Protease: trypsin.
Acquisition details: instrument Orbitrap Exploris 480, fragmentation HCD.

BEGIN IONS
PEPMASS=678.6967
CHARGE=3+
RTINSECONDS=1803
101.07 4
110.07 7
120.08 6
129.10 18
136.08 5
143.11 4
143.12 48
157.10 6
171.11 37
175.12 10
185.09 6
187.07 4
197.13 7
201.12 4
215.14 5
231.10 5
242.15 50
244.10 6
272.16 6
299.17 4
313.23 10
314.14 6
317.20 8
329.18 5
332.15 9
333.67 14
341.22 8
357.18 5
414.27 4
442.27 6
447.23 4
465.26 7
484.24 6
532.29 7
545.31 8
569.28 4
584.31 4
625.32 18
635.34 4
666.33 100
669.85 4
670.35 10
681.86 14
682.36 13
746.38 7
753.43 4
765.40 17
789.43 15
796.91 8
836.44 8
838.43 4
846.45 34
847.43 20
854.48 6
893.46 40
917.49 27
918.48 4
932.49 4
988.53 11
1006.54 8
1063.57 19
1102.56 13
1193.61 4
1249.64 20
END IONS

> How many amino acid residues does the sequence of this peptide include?
The peptide has 21 residues.

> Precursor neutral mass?
2033.068 Da, obtained as 3 × (m/z − 1.00728).

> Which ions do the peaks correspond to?
H immonium (110.07), a2 (143.12), b2 (171.11), y1 (175.12), int. GE (187.07), int. VP (197.13), int. VT (201.12), int. TE (231.10), b3 (242.15), int. GEG (244.10), int. AVT (272.16), int. GLGA (299.17), a4 (313.23), int. TTE-H2O (314.14), y3 (317.20), int. TTE (332.15), y6^2 (333.67), b4 (341.22), int. IGEG (357.18), a5 (414.27), b5 (442.27), y9^2 (447.23), y11^2 (532.29), y5 (569.28), y13^2 (625.32), y6 (666.33), y14^2 (681.86), y15^2 (746.38), y7 (765.40), y16^2 (796.91), y8 (836.44), y17-H2O^2 (838.43), y17^2 (847.43), y9 (893.46), y19^2 (932.49), y10-H2O (988.53), y10 (1006.54), y11 (1063.57), y13 (1249.64)

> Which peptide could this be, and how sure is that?
GIAVTTEIGEGLGAVPHDAAR, probability 99%

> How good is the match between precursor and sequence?
The deviation from the calculated m/z of 678.6920 is +6.9 ppm.

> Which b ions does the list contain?
b2, b3, b4 and b5.